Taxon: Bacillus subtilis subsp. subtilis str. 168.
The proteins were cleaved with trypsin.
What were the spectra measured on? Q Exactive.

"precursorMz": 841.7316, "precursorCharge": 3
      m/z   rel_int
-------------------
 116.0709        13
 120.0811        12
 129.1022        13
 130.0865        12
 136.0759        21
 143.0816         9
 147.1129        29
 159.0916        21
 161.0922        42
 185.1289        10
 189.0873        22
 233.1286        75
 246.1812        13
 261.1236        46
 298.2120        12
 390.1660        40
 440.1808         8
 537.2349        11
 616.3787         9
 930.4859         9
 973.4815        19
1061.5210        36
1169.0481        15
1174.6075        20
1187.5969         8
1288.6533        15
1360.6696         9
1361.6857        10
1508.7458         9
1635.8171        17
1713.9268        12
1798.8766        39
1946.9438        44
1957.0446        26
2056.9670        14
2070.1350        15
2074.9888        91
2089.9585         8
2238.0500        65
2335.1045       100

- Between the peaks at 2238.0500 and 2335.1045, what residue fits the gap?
  Observed difference: 97.0545. Matching residue: proline (P). Residue mass: 97.0528.

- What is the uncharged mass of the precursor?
  Subtract 1.00728 from the m/z and multiply the result by 3: 2522.173 Da.

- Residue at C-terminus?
  Lysine (K)

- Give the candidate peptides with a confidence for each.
  TSPYEFYQFWINTDDRDVVK
Conf.: 0.99
Not ruled out: nothing close

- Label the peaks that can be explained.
  y(1) (147.1129) | y(2) (246.1812) | y(5) (616.3787) | y(9) (1061.5210) | y(10) (1174.6075) | y(13) (1635.8171) | y(14) (1798.8766) | y(15)^2 (973.4815) | y(16) (2074.9888) | y(17) (2238.0500) | y(18) (2335.1045) | b(2) (189.0873) | y(1)-H2O (129.1022) | y(1)-NH3 (130.0865) | y(16)-H2O (2056.9670) | a(2) (161.0922) | internal PY-CO (233.1286) | internal PY (261.1236) | internal PYE (390.1660) | internal YEF (440.1808) | internal PYEF (537.2349) | Imm-F (120.0811) | Imm-Y (136.0759) | Imm-W (159.0916)

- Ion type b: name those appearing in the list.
  b2.